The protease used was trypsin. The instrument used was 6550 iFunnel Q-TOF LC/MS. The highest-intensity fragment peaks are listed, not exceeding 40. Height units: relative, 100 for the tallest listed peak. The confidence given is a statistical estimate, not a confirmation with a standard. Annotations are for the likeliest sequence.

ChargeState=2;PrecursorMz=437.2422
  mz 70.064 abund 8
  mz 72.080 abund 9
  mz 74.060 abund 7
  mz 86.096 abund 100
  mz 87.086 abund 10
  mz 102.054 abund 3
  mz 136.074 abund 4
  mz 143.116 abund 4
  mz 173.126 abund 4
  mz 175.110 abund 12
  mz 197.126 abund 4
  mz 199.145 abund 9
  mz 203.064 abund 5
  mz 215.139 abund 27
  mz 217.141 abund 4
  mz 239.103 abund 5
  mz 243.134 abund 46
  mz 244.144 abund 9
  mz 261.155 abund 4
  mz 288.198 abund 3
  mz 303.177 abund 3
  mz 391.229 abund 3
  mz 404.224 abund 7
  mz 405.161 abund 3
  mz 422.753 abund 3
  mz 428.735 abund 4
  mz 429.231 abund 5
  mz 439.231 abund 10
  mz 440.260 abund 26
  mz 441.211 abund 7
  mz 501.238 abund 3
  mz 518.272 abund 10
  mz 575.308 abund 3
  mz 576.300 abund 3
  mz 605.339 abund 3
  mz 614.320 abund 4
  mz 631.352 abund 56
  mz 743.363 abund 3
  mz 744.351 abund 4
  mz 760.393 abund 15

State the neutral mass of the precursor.
The expression (m/z − 1.00728) × 2 evaluates to 872.470 Da.

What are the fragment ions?
74.060,T immonium
86.096,L/I immonium
102.054,E immonium
215.139,a2
243.134,b2
303.177,y2
404.224,y3
501.238,y4-NH3
518.272,y4
614.320,y5-NH3
631.352,y5
743.363,y6-NH3
760.393,y6

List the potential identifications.
LEINTQR, 0.99

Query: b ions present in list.
b2.

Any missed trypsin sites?
It has none.